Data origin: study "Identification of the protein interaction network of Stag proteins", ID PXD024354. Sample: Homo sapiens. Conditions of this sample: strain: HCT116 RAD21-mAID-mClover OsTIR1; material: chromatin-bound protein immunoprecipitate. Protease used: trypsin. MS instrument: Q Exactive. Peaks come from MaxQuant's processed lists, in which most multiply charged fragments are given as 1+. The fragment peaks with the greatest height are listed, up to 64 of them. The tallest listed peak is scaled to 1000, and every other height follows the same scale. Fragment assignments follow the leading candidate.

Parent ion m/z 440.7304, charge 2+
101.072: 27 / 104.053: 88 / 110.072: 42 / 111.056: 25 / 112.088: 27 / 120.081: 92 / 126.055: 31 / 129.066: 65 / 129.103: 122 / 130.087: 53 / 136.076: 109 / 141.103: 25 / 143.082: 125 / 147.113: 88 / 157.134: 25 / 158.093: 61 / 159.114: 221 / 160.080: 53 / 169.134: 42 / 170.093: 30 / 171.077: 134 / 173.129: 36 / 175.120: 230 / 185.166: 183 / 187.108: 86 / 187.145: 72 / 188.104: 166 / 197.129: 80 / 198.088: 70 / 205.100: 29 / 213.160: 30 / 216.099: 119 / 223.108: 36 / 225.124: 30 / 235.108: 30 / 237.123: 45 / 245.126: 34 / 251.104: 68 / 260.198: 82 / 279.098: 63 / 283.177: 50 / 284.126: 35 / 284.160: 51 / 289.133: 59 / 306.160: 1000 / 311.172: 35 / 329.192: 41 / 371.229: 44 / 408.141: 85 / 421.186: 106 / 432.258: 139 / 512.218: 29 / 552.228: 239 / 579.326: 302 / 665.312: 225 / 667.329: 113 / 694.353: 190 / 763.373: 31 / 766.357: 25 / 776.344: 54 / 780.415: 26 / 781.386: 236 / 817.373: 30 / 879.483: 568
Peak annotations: 175.120 (y1), 432.258 (y4), 579.326 (y5), 694.353 (y6), 781.386 (y7), 187.108 (b2), 158.093 (y1-17), 245.126 (y2-17), 763.373 (y7-18), 284.126 (b3-18), 159.114 (a2), 112.088 (immonium R-17), 120.081 (immonium F)
Rank 1: VSDFGLSR
Estimated confidence: 0.99
Close rivals: none in contention
Cleavages seen: 5 of 7
Order not fixed by the main ion series: G5-S7